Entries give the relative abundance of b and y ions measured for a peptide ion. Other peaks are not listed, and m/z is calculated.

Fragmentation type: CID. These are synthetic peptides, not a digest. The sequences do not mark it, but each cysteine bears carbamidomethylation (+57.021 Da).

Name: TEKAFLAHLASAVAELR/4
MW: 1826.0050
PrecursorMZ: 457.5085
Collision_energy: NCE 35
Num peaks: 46
175.119 26 y1
180.100 1 b3^2
209.126 5 y3^2
231.098 38 b2
244.645 271 y4^2
288.203 205 y2
289.153 29 b5^2
294.179 149 y5^2
300.164 2 b8^3
329.698 8 y6^2
356.205 16 y10^3
359.193 6 b3
361.538 8 b10^3
373.214 3 y7^2
379.884 5 y11^3
381.213 4 b7^2
390.549 2 b11^3
408.732 86 y8^2
414.228 40 b12^3
417.246 383 y3
417.579 383 y12^3
430.230 12 b4
447.250 232 b13^3
465.274 3 y9^2
470.930 69 b14^3
488.283 974 y4
490.281 41 y14^3
513.944 65 b15^3
533.804 1 y10^2
541.803 11 b10^2
569.322 5 y11^2
577.298 4 b5
585.319 56 b11^2
587.351 34 y5
620.838 999 b12^2
625.864 3 y12^2
658.388 4 y6
670.372 956 b13^2
690.382 4 b6
705.891 94 b14^2
745.420 3 y7
761.419 2 b7
770.412 22 b15^2
816.457 1 y8
1011.562 1 b9
1082.599 2 b10

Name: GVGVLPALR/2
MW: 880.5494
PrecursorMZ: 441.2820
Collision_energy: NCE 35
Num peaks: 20
157.097 125 b2
175.119 15 y1
214.119 78 b3
228.650 8 y4^2
285.192 290 y5^2
288.203 9 y2
313.187 526 b4
334.726 10 y6^2
359.240 9 y3
363.237 138 y7^2
412.771 32 y8^2
426.271 658 b5
456.293 724 y4
523.324 25 b6
569.377 999 y5
594.361 18 b7
668.445 38 y6
707.445 14 b8
725.467 504 y7
824.535 1 y8

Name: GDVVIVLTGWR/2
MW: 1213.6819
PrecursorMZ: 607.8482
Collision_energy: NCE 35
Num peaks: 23
175.119 18 y1
272.124 83 b3
361.198 276 y2
366.214 1 y6^2
371.193 159 b4
418.220 999 y3
422.756 3 y7^2
472.290 23 y8^2
484.277 297 b5
519.267 604 y4
521.824 25 y9^2
579.338 50 y10^2
583.345 333 b6
632.352 391 y5
696.429 504 b7
731.420 482 y6
797.477 807 b8
844.504 315 y7
854.498 120 b9
943.572 93 y8
1040.578 119 b10
1042.641 4 y9
1157.668 1 y10

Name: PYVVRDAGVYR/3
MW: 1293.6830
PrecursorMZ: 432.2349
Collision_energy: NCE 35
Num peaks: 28
175.119 6 y1
219.129 1 y3^2
247.640 1 y4^2
261.123 75 b2
283.158 1 y5^2
308.184 8 b5^2
338.182 10 y2
340.672 1 y6^2
360.192 17 b3
365.698 22 b6^2
401.216 11 b7^2
418.722 14 y7^2
437.251 2 y3
459.260 2 b4
468.257 113 y8^2
479.261 2 b9^2
494.272 19 y4
517.791 999 y9^2
560.793 1 b10^2
565.309 28 y5
599.322 385 y10^2
615.361 1 b5
680.336 8 y6
730.388 1 b6
801.425 1 b7
858.447 2 b8
957.515 3 b9
1120.579 1 b10